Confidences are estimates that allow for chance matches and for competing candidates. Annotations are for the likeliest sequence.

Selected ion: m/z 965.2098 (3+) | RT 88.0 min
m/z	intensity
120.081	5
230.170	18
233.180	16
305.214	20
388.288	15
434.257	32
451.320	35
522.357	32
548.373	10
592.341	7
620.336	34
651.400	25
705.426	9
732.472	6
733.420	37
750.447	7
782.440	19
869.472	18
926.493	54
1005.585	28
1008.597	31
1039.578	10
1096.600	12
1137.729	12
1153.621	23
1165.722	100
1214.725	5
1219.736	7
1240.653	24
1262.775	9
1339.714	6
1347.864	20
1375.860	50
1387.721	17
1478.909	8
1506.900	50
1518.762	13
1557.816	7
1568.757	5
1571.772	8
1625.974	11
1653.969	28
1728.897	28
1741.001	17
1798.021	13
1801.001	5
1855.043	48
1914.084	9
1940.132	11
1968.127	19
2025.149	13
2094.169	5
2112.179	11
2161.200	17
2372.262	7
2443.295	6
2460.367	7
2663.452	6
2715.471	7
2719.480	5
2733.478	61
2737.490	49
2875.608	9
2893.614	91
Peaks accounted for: 451.320 (y1), 522.357 (y2), 651.400 (y3), 782.440 (y4), 869.472 (y5), 926.493 (y6), 1039.578 (y7), 1096.600 (y8), 1153.621 (y9), 1240.653 (y10), 1387.721 (y11), 1518.762 (y12), 1728.897 (y14), 2161.200 (y15), 2460.367 (y17), 434.257 (b1), 620.336 (b2), 733.420 (b3), 1165.722 (b4), 1262.775 (b5), 1375.860 (b6), 1506.900 (b7), 1653.969 (b8), 1741.001 (b9), 1798.021 (b10), 1855.043 (b11), 1968.127 (b12), 2025.149 (b13), 2112.179 (b14), 2372.262 (b16), 2443.295 (b17), 2094.169 (b14-18), 592.341 (a2), 705.426 (a3), 1137.729 (a4), 1347.864 (a6), 1478.909 (a7), 1625.974 (a8), 1940.132 (a12), 2893.614 (parent), 732.472 (int WIK[TMTpro]), 120.081 (Imm-F), 305.214 (intact tag)
Peptide matches:
1. [TMTpro]-EWIK[TMTpro]PIMFSGGIGSMEAK[TMTpro] | very strong, 99%
Modified residues: a TMTpro tag on the N-terminus, a TMTpro tag on K4 and a TMTpro tag on K18
Elemental formula: C114[13C]21H216N24[15N]6O34S2
Calculated mass: 2892.6063 Da
From protein: Phosphoribosylformylglycinamidine synthase (Pfas, D4AB17)
Taxon: Rattus norvegicus
Observed mass: 2892.608 Da

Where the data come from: The material is from Rattus norvegicus. Proteins were cut into peptides with trypsin. Instrument of acquisition: Q Exactive HF.